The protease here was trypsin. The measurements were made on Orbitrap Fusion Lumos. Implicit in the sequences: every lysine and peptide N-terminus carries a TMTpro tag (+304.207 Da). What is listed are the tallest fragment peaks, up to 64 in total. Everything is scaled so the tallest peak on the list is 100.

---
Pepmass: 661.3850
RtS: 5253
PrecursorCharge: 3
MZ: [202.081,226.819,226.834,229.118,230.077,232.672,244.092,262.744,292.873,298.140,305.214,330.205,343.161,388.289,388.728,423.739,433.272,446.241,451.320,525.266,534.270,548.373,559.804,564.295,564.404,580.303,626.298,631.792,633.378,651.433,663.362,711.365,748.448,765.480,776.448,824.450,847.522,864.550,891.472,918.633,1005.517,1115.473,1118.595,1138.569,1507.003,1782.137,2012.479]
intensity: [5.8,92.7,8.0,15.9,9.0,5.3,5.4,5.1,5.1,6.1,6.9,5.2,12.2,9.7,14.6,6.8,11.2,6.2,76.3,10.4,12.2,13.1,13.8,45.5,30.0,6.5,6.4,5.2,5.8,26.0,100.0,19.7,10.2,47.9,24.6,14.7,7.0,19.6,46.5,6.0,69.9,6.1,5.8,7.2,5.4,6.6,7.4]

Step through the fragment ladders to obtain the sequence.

A neutral mass of 1981.133 Da follows from the precursor at m/z 661.3850 with charge 3+.

y ions in order from the C-terminus, measured from water plus a proton (19.018):
y1 451.320: +432.302 = K(+304.21)
y2 564.404: +113.084 = L/I
y3 651.433: +87.029 = S
y4 765.480: +114.047 = N
y5 864.550: +99.070 = V
How far from the last y ion to MH+? 1117.59 = residues left unassigned

b ladder as read from the N-terminus, with a proton (1.007) as the base:
b(n) 564.295: +563.288 = a gap consistent with M + Q, after taking off the terminal +304.21
b(n) 663.362: +99.067 = V
b(n) 776.448: +113.086 = L/I
b(n) 891.472: +115.024 = perhaps D
b(n) 1005.517: +114.045 = N
b(n) 1118.595: +113.078 = L/I

These steps get as far as [563.288]VL[115.024]NLVNSLK, leaving the gaps open. Read L as L or I.

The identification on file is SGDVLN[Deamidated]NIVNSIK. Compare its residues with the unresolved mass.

563.288 = [TMTpro]-SGD (calculated 563.288)
115.024 = N[Deamidated] (calculated 115.027)
Calculated mass 1981.134 Da; observed 1981.133 Da.

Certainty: 99%
Peak annotations:
451.320,y1
564.404,y2
651.433,y3
765.480,y4
864.550,y5
564.295,b3
663.362,b4
776.448,b5
891.472,b6
1005.517,b7
1118.595,b8
748.448,y4-17
847.522,y5-17
202.081,int(NS)
229.118,int(LN[Deamidated])
230.077,int(N[Deamidated]N)
343.161,int(LN[Deamidated]N)
305.214,tag ion